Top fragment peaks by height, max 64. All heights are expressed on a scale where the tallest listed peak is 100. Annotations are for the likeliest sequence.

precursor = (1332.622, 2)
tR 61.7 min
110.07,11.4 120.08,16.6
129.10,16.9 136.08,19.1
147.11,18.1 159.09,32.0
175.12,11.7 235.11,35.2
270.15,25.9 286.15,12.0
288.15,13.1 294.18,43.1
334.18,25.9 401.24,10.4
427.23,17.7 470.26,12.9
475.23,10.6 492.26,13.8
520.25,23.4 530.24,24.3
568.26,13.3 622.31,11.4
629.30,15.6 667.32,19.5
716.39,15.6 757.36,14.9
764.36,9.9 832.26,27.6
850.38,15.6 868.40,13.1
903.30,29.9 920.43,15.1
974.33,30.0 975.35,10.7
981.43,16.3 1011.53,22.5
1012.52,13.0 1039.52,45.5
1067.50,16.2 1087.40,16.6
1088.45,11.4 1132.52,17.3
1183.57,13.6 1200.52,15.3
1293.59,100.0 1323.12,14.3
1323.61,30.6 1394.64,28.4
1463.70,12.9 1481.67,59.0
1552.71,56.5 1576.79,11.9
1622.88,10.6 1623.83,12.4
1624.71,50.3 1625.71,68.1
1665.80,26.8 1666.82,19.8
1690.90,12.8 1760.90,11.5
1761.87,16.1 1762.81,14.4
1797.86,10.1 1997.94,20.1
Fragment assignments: immonium H 110.07, immonium F 120.08, y1-H2O 129.10, immonium Y 136.08, y1 147.11, immonium W 159.09, b2 235.11, internal VW 286.15, b3 334.18, a4 492.26, b4 520.25, b5 667.32, b8-H2O 850.38, b8 868.40, y7 920.43, b9-H2O 981.43, y8 1067.50, b11 1183.57, b21-NH3^2+ 1200.52, y10 1293.59, precursor-H2O^2+ 1323.61, y11 1394.64, y12 1481.67, y13 1552.71, y14 1665.80
Assignment: YAVWFGGSMLASTPEFFQ(+0.98)VC(+57.02)HTK (near certain)
Modified residues: deamidation on Q18 and carbamidomethylation on C20; Elemental formula: C124H174N28O34S2; Intensity explained: 46%; Bond coverage: 13 of 22; Source protein: Actin-related protein 3B (ACTR3B, Q9P1U1); Species: Homo sapiens; Neutral mass: 2663.229 Da; Residues whose order the peaks leave open: Y1-A2, G6-S8, P14-E15, F17-T22

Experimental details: The biological material was derived from Homo sapiens. Proteolytic enzyme: trypsin. Fragmentation technique: HCD.